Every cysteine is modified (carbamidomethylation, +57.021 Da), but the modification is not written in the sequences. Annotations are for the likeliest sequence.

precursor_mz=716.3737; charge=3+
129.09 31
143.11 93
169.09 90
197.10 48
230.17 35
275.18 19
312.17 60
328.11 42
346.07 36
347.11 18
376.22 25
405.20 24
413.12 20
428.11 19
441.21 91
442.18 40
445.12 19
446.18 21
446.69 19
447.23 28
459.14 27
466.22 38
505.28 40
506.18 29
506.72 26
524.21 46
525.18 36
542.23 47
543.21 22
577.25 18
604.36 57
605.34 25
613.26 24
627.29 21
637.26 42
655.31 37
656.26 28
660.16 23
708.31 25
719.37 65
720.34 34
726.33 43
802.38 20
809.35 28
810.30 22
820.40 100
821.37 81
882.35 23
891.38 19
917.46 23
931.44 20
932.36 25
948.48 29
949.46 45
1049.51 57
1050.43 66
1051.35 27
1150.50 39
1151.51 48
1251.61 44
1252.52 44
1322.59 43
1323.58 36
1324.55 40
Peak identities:
275.18 → y2+ +KK
376.22 → y3+ +T
505.28 → y4+ +E
604.36 → y5+ +V
719.37 → y6+ +D
820.40 → y7+ +T
948.48 → y8+ +Q
1049.51 → y9+ +T
1150.50 → y10+ +T
1251.61 → y11+ +T
1322.59 → y12+ +A
891.38 → y16++
627.29 → y17+++ +V
129.09 → y1-H2O+
802.38 → y7-H2O+
655.31 → b13-H2O++
143.11 → a2+
882.35 → y16-NH3++ or y16-H2O++
931.44 → y8-NH3+ or y17-H2O++
605.34 → y5+ isotope
720.34 → y6+ isotope
1323.58 → y12+ isotope
ID: GIPVDETLATTTQTDVETKK, probability 99%
PTMs: none
Elemental formula: C91H155N23O36
Calculated monoisotopic mass: 2146.1005 Da
Error: -0.6 ppm
Explained intensity: 36%
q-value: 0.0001
Protein: Tetratricopeptide TPR_2 (Tery_3314, Q10ZA6)
Protein positions: 466-485
Organism: Trichodesmium erythraeum
Neutral mass: 2146.099 Da
Order taken from the database: G1-P3, D5-L8

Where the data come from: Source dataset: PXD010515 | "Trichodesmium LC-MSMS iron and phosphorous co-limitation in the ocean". Species sampled: Trichodesmium erythraeum IMS101. Experimental condition: strain: IMS101. Proteolytic enzyme: trypsin. For these measurements the instrument was Orbitrap Fusion. Low-resolution MS/MS; allow 0.5 m/z on fragment masses.